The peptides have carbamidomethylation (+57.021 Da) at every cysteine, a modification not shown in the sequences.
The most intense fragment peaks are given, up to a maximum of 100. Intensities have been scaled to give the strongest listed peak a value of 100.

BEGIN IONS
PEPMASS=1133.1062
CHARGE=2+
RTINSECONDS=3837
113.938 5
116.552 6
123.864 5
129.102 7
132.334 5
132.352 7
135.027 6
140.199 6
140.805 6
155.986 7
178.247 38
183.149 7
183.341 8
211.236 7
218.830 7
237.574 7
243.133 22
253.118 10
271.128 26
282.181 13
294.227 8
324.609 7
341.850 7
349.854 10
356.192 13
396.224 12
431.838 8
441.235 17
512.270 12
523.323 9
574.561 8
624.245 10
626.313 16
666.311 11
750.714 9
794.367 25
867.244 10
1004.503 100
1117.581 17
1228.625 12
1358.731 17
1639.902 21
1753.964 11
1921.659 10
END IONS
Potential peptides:
1. [+42.0106]-DILGANPIAIQIPIGAEENFK (0.35)
Annotated peaks:
y9 1004.503
b2 271.128
y7 794.367
a2 243.133
y15 1639.902
y12 1358.731
y10 1117.581
b4 441.235
b6 626.313
internal PIA 282.181
internal LGAN 356.192
y11-NH3 1228.625
internal ANPI 396.224
b5 512.270
y5 666.311
b2-H2O 253.118
internal PIAIQ 523.323
y1-H2O 129.102

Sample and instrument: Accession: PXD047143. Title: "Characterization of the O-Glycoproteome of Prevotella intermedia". The sample was sourced from Prevotella intermedia ATCC 25611 = DSM 20706. The protease used was trypsin. The spectra were recorded on Orbitrap Fusion Lumos.